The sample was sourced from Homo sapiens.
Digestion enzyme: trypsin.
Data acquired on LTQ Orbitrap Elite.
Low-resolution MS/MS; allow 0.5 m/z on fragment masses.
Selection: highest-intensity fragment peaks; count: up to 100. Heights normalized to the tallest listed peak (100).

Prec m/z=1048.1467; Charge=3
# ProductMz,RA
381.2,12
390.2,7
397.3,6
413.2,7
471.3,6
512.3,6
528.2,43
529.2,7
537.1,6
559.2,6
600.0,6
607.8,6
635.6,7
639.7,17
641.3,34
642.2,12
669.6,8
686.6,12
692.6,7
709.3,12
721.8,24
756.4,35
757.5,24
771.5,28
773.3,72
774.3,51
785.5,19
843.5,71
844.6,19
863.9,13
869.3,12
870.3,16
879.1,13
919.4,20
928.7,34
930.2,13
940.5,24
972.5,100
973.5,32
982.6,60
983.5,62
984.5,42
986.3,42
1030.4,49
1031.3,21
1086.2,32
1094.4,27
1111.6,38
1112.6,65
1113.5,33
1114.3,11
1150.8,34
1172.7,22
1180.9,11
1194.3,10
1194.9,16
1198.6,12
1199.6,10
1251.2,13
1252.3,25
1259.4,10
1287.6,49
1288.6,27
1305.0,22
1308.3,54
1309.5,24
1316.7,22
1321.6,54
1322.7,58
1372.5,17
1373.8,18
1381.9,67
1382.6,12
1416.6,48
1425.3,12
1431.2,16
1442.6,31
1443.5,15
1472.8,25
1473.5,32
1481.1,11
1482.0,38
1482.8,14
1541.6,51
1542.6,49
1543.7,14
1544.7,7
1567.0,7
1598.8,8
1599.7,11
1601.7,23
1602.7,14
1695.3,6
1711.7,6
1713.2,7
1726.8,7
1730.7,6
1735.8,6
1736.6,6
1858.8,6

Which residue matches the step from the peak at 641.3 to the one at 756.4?
Difference 115.1, in line with aspartate (D) (residue mass 115.0).

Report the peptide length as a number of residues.
A total of 27 residues.

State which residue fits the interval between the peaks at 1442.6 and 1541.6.
The gap is 99.0, which matches valine (V), residue mass 99.1.

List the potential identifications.
* ALVLDC[Carbamidomethyl]HYPEDEVGQEDEAESDIFSIR[Label:13C(6)] [99%]

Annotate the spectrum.
y3 at 381.2, y4 at 528.2, y5 at 641.3, y6 at 756.4, y7 at 843.5, y8 at 972.5, y11 at 1287.6, y12 at 1416.6, y13^2+ at 773.3, y14 at 1601.7, y23^2+ at 1373.8, b4 at 397.3, b5 at 512.3, b10 at 1198.6, b10^2+ at 600.0, b12 at 1442.6, b12^2+ at 721.8, b13 at 1541.6, b13^2+ at 771.5, b14 at 1598.8, b15 at 1726.8, b15^2+ at 863.9, b16^2+ at 928.7, b17^2+ at 986.3, b20^2+ at 1150.8, b21^2+ at 1194.3, b23^2+ at 1308.3, b24^2+ at 1381.9, b25^2+ at 1425.3, b26^2+ at 1482.0, b16-H2O^2+ at 919.4, b26-H2O^2+ at 1472.8, y19^2+ or b19^2+ at 1086.2, y4 isotope at 529.2, y5 isotope at 642.2, y7 isotope at 844.6, y8 isotope at 973.5, b10 isotope at 1199.6, y11 isotope at 1288.6, b12 isotope at 1443.5, b13 isotope at 1542.6, y14 isotope at 1602.7